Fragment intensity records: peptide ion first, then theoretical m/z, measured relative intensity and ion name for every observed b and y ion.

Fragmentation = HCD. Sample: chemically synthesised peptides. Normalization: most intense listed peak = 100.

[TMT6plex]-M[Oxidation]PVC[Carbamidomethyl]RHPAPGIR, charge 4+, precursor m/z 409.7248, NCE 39
picco 175.119: 23 <y1>
picco 221.642: 18 <y4++>
picco 288.203: 2 <y2>
picco 305.687: 2 <y6++>
picco 342.844: 4 <b6+++>
picco 345.224: 19 <y3>
picco 377.206: 18 <b1>
picco 442.277: 100 <y4>
picco 445.233: 37 <b5++>
picco 474.258: 2 <b2>
picco 513.762: 38 <b6++>
picco 532.283: 5 <y9++>
picco 573.327: 2 <b3>
picco 581.817: 1 <y10++>
picco 610.367: 6 <y6>
picco 630.343: 1 <y11++>
picco 733.357: 2 <b4>
picco 889.459: 3 <b5>

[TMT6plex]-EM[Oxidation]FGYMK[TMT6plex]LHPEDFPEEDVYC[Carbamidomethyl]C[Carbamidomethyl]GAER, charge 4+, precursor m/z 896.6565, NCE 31
picco 175.119: 8 <y1>
picco 304.162: 5 <y2>
picco 432.220: 9 <y4>
picco 458.176: 4 <y7++>
picco 537.952: 6 <b9+++>
picco 592.251: 22 <y5>
picco 613.318: 10 <b11+++>
picco 651.660: 53 <b12+++>
picco 681.354: 15 <b7++>
picco 700.683: 30 <b13+++>
picco 733.034: 7 <b14+++>
picco 737.896: 25 <b8++>
picco 742.793: 21 <y12++>
picco 752.281: 52 <y6>
picco 776.048: 16 <b15+++>
picco 806.425: 90 <b9++>
picco 819.062: 9 <b16+++>
picco 857.404: 84 <b17+++>
picco 890.427: 28 <b18+++>
picco 915.345: 100 <y7>
picco 976.986: 38 <b12++>
picco 986.888: 14 <y16++>
picco 1014.413: 29 <y8>
picco 1050.520: 36 <b13++>
picco 1129.440: 31 <y9>
picco 1258.483: 24 <y10>
picco 1285.603: 21 <b17++>
picco 1335.137: 6 <b18++>
picco 1474.784: 5 <b8>
picco 1484.578: 43 <y12>
picco 1631.646: 9 <y13>

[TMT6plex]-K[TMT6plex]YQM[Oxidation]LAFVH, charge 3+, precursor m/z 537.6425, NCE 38
picco 156.077: 100 <y1>
picco 255.145: 8 <y2>
picco 294.218: 3 <b1++>
picco 375.749: 3 <b2++>
picco 402.214: 1 <y3>
picco 439.779: 20 <b3++>
picco 513.296: 14 <b4++>
picco 569.838: 12 <b5++>
picco 587.428: 2 <b1>
picco 605.357: 14 <b6++>
picco 678.891: 2 <b7++>
picco 878.550: 1 <b3>

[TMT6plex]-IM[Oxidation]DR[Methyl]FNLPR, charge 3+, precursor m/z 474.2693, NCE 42
picco 175.119: 97 <y1>
picco 193.132: 2 <y3++>
picco 272.172: 82 <y2>
picco 323.687: 2 <y5++>
picco 343.254: 67 <b1>
picco 385.256: 41 <y3>
picco 388.220: 5 <b4++>
picco 408.746: 100 <y6++>
picco 466.259: 26 <y7++>
picco 490.290: 6 <b2>
picco 499.299: 83 <y4>
picco 518.776: 18 <b6++>
picco 605.317: 5 <b3>
picco 646.367: 67 <y5>
picco 931.511: 3 <y7>

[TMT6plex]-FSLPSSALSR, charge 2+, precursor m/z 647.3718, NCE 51
picco 175.119: 79 <y1>
picco 262.151: 18 <y2>
picco 359.198: 5 <y7++>
picco 375.235: 6 <y3>
picco 377.239: 58 <b1>
picco 446.272: 22 <y4>
picco 464.271: 100 <b2>
picco 533.304: 9 <y5>
picco 577.355: 79 <b3>
picco 674.407: 4 <b4>
picco 717.389: 15 <y7>
picco 761.440: 11 <b5>
picco 830.473: 12 <y8>
picco 848.472: 4 <b6>
picco 917.505: 4 <y9>

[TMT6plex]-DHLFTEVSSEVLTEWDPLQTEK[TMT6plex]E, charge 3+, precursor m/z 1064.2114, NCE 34
picco 148.060: 3 <y1>
picco 298.174: 3 <b3++>
picco 345.197: 16 <b1>
picco 371.708: 7 <b4++>
picco 422.232: 10 <b5++>
picco 482.256: 12 <b2>
picco 486.753: 79 <b6++>
picco 505.318: 30 <y2>
picco 536.287: 50 <b7++>
picco 537.306: 14 <y7++>
picco 579.803: 35 <b8++>
picco 595.340: 26 <b3>
picco 623.319: 7 <b9++>
picco 634.361: 19 <y3>
picco 687.841: 58 <b10++>
picco 735.409: 45 <y4>
picco 737.375: 31 <b11++>
picco 742.409: 29 <b4>
picco 843.456: 14 <b5>
picco 844.441: 6 <b13++>
picco 863.467: 26 <y5>
picco 972.499: 26 <b6>
picco 973.501: 8 <y14++>
picco 976.551: 8 <y6>
picco 1071.567: 26 <b7>
picco 1073.604: 100 <y7>
picco 1158.599: 8 <b8>
picco 1188.631: 27 <y8>
picco 1228.613: 4 <b19++>
picco 1245.631: 4 <b9>
picco 1374.674: 34 <b10>
picco 1473.742: 11 <b11>
picco 1503.753: 6 <y10>
picco 1586.826: 5 <b12>
picco 1717.885: 3 <y12>

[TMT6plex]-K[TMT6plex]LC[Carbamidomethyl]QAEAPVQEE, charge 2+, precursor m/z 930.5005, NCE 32
picco 148.060: 16 <y1>
picco 277.103: 2 <y2>
picco 405.162: 14 <y3>
picco 504.230: 1 <y4>
picco 587.428: 16 <b1>
picco 594.844: 75 <b6++>
picco 601.283: 29 <y5>
picco 630.363: 100 <b7++>
picco 672.320: 6 <y6>
picco 678.889: 16 <b8++>
picco 700.512: 6 <b2>
picco 728.423: 22 <b9++>
picco 792.453: 13 <b10++>
picco 856.974: 7 <b11++>
picco 860.543: 3 <b3>
picco 988.601: 6 <b4>
picco 1059.639: 8 <b5>
picco 1188.681: 29 <b6>
picco 1259.718: 29 <b7>
picco 1356.771: 1 <b8>
picco 1455.839: 3 <b9>

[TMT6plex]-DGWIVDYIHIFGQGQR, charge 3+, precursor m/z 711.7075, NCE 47
picco 175.119: 25 <y1>
picco 303.178: 3 <y2>
picco 345.197: 24 <b1>
picco 360.199: 7 <y3>
picco 402.219: 36 <b2>
picco 403.219: 5 <y7++>
picco 471.749: 1 <y8++>
picco 488.258: 2 <y4>
picco 545.279: 19 <y5>
picco 588.298: 100 <b3>
picco 692.347: 43 <y6>
picco 701.382: 59 <b4>
picco 800.450: 13 <b5>
picco 805.432: 25 <y7>
picco 915.477: 82 <b6>
picco 942.490: 13 <y8>
picco 1055.574: 2 <y9>
picco 1078.541: 8 <b7>
picco 1191.625: 2 <b8>

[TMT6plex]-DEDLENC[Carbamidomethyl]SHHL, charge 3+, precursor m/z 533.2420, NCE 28
picco 132.102: 13 <y1>
picco 269.161: 20 <y2>
picco 327.145: 9 <y5++>
picco 384.166: 14 <y6++>
picco 406.220: 5 <y3>
picco 448.688: 5 <y7++>
picco 474.240: 7 <b2>
picco 493.252: 20 <y4>
picco 505.230: 6 <y8++>
picco 589.267: 100 <b3>
picco 653.282: 19 <y5>
picco 702.351: 59 <b4>
picco 733.812: 21 <b10++>
picco 767.325: 34 <y6>
picco 831.393: 25 <b5>
picco 896.368: 11 <y7>
picco 945.436: 7 <b6>